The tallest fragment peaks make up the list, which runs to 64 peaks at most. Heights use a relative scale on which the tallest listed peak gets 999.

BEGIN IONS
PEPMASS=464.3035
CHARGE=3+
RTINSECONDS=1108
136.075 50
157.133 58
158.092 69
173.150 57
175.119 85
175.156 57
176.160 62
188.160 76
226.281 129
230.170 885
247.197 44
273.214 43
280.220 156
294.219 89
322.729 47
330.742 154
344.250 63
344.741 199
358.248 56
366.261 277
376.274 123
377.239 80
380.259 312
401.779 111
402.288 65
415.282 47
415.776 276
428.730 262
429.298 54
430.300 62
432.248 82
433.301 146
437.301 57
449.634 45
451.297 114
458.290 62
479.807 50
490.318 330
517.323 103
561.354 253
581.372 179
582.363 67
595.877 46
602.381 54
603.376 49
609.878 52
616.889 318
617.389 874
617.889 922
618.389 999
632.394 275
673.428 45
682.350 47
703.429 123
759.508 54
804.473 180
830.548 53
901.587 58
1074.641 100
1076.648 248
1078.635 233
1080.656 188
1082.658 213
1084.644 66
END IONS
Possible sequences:
- (tmt)-K(tmt)TAAAGGK(tmt), probability 99%
Modified residues: a TMT 6/10/11-plex tag on the N-terminus, a TMT 6/10/11-plex tag on K1 and a TMT 6/10/11-plex tag on K8 | Formula: C53[13C]12H114N13[15N]3O16 | Calculated mass: 1389.8912 Da | Precursor error: -1.8 ppm | Source protein: Histone H1.10 (H1-10, Q92522) | Protein positions: 188-195 | Species: Homo sapiens | Measured neutral mass: 1389.889 Da | Order taken from the database: none
Fragment annotation: 230.170: cleaved tag, 294.219: b1 2+, 344.741: b2 2+, 376.274: y1, 380.259: b3 2+, 415.776: b4 2+, 433.301: y2, 451.297: b5 2+, 479.807: b6 2+, 490.318: y3, 561.354: y4, 632.394: y5, 703.429: y6, 759.508: b3, 804.473: y7, 830.548: b4, 901.587: b5

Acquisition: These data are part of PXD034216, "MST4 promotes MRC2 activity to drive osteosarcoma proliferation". Biological source: Homo sapiens. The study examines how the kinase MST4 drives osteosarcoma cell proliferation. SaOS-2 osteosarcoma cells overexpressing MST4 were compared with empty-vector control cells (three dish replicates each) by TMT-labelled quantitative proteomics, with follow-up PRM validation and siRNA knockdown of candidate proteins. Conditions of this sample: strain: SaOS-2; material: osteosarcoma cells; tmt mix: MST4 overexpression and empty vector control, three replicates each. Cleaved with trypsin. Which instrument and fragmentation? Orbitrap Fusion and HCD.